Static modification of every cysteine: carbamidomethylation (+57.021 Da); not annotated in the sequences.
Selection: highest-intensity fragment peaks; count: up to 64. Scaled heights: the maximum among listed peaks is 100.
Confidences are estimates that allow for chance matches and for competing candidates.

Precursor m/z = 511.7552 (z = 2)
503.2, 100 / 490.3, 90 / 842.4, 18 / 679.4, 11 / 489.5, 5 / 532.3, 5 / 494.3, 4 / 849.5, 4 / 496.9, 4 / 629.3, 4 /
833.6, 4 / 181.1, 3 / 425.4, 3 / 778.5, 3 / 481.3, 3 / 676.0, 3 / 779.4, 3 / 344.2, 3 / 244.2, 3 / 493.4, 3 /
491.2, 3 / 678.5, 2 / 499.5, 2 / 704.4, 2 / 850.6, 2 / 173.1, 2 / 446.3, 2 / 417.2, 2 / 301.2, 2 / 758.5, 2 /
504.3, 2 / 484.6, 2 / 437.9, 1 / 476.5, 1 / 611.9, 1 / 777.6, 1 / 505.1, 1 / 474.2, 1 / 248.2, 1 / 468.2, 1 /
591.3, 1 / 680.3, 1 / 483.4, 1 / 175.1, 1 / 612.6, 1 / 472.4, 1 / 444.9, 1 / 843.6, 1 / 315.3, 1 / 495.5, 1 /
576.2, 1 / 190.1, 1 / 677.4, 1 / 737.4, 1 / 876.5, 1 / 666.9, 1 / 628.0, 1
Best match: (carb)-HYFGNITK
Assignment confidence: fairly confident, 90%
Elemental formula: C47H67N13O13 | Monoisotopic mass: 1021.4981 Da | Mass error: -2.2 ppm | Backbone bonds with an ion: 3 of 7 | Species: Bacillus subtilis
Ion assignments: 532.3: y5; 679.4: y6; 842.4: y7; 181.1: b1; 344.2: b2; 491.2: b3; 503.2: p-H2O²⁺; 680.3: y6+i; 843.6: y7+i

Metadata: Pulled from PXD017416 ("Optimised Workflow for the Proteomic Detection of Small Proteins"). The sample originates from Bacillus subtilis subsp. subtilis str. 168. Recorded for this sample: strain: 168 trp+; material: cells; extract: Lys-C digest; method: LTQ Orbitrap Elite, CID. For these spectra the fragmentation method was CID. Fragment masses are of low resolution, good to about 0.5 m/z.